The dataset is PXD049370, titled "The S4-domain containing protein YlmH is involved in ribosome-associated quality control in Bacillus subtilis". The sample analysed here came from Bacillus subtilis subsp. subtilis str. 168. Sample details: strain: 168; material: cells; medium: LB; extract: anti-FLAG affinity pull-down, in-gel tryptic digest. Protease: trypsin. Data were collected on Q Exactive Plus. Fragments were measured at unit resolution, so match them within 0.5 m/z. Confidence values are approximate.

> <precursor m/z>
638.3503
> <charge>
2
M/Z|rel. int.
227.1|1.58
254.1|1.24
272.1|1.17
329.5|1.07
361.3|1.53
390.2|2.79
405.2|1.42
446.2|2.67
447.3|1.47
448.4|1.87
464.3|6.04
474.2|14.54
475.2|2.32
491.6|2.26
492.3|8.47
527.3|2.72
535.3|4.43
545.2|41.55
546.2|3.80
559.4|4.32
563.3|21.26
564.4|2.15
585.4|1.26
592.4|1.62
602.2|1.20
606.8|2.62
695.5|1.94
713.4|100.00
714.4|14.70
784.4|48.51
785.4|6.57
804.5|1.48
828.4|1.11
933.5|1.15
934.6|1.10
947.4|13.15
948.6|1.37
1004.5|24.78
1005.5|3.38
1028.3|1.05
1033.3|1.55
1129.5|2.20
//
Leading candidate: TGLGYAPPASLTK
Confidence: 99%
Mods: none; Mass error: -0.8 ppm; Matched intensity: 88%; Bonds covered: 7 of 12; From protein: Uncharacterized protein YqeH (yqeH, P54453); Species: Bacillus subtilis; Observed mass: 1274.686 Da; Order not fixed by the main ion series: T1-G2, P7-A9, S10-T12
Peaks accounted for:
272.1: b3
464.3: a5
474.2: b5-H2O
492.3: b5
535.3: a6
545.2: b6-H2O
559.4: y11++
563.3: b6
564.4: b6 13C
713.4: y7
714.4: y7 13C
784.4: y8
785.4: y8 13C
828.4: b9
947.4: y9
1004.5: y10
1005.5: y10 13C
1129.5: b12